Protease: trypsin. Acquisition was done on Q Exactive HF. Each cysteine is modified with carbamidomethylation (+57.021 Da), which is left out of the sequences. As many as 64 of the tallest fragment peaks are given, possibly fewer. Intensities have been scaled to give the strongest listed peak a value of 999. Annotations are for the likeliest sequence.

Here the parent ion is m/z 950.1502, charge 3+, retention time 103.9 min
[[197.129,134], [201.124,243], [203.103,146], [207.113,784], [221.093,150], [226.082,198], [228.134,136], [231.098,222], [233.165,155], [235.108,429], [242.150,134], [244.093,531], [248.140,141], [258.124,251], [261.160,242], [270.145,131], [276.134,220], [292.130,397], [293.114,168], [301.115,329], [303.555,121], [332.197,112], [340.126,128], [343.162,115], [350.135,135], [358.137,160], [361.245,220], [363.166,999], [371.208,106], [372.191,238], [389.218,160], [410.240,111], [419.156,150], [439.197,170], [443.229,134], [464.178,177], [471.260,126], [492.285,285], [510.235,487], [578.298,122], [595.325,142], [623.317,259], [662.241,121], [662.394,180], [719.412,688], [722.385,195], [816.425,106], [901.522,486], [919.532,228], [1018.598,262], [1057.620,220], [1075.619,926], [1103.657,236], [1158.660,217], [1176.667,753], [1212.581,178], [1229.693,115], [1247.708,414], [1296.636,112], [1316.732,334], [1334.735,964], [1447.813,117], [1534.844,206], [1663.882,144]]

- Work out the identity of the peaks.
  b3 363.17, y14 1334.74, y11 1075.62, a2 207.11, y12 1176.67, y7 719.41, int. NE 244.09, b4 510.24, y9-H2O 901.52, b2 235.11, y13 1247.71, int. YQ 292.13, y14-H2O 1316.73, int. NEG 301.12, y4 492.29, y10 1018.60, b5 623.32, int. SI 201.12, int. FL 261.16, y9 919.53, int. QF 276.13, y3 361.25, y12-H2O 1158.66, y16 1534.84, int. NE-H2O 226.08, b6 722.39, y6 662.39, int. NEGY 464.18, int. YQF 439.20, int. YE 293.11, int. QFL 389.22, int. FL-CO 233.17, int. GY 221.09, y17 1663.88, a5 595.33, int. QF-CO 248.14, int. LGG 228.13, int. EGY 350.14, y15 1447.81, y13-H2O 1229.69, int. VNE 343.16

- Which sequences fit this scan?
  AYQFLVNEGYESISATGVSLGGLMTLK (prob. 99%)

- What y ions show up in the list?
  y3, y4, y6, y7, y9, y10, y11, y12, y13, y14, y15, y16 and y17.

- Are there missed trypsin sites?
  None present.

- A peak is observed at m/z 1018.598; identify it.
  The peak at m/z 1018.598 comes from y10, that is, the last 10 residues (VSLGGLMTLK), charge 1+.

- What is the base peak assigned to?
  m/z 363.166 is due to b3, that is, the first 3 residues (AYQ), charge 1+.